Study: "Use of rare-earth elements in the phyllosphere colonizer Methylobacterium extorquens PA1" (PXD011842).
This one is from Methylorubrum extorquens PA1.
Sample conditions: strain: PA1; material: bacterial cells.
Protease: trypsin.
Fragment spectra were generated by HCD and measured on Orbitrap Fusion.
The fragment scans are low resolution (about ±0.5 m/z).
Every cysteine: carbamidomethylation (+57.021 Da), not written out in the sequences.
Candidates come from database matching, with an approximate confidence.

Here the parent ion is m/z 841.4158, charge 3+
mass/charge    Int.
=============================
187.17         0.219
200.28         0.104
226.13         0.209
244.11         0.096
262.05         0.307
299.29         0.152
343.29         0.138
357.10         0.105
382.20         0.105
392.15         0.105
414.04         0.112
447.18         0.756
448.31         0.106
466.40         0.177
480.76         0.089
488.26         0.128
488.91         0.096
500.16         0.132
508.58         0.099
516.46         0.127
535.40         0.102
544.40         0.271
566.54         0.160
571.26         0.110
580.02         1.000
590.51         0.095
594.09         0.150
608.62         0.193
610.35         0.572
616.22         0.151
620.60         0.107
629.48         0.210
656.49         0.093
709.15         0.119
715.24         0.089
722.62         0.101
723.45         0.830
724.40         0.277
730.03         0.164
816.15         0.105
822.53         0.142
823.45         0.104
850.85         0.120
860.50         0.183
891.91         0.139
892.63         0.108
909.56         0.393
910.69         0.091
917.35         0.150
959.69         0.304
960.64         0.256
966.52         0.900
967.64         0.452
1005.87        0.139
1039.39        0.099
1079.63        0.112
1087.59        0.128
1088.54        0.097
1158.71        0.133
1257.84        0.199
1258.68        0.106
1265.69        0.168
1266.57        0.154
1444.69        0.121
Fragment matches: 262.05 is y2 +SR, 447.18 is y4 +GQ, 610.35 is y5 +Y, 723.45 is y6 +I, 822.53 is y7 +V, 909.56 is y8 +S, 966.52 is y9 +G, 1079.63 is y10 +I, 1265.69 is y12 +GE, 860.50 is b7, 959.69 is b8 +V, 1087.59 is b9 +Q, 544.40 is b9^2+, 1158.71 is b10 +A, 580.02 is b10^2+, 1257.84 is b11 +V, 629.48 is b11^2+, 722.62 is b13^2+ +GE, 850.85 is b16^2+ +IGS, 244.11 is y2-H2O, 500.16 is b4-NH3, 448.31 is y4 M+1, 724.40 is y6 M+1, 910.69 is y8 M+1, 967.64 is y9 M+1, 1088.54 is b9 M+1, 1258.68 is b11 M+1, 1266.57 is y12 M+1
Top hit: ACERDDLVQAVGEIGSVIYGQSR
Reliability: 99%
Next best: n/a
PTMs: only the fixed ones
Precursor error: +1.0 ppm
Share of listed intensity explained: 64%
Backbone bonds with an ion: 13 of 22
Observed mass: 2521.226 Da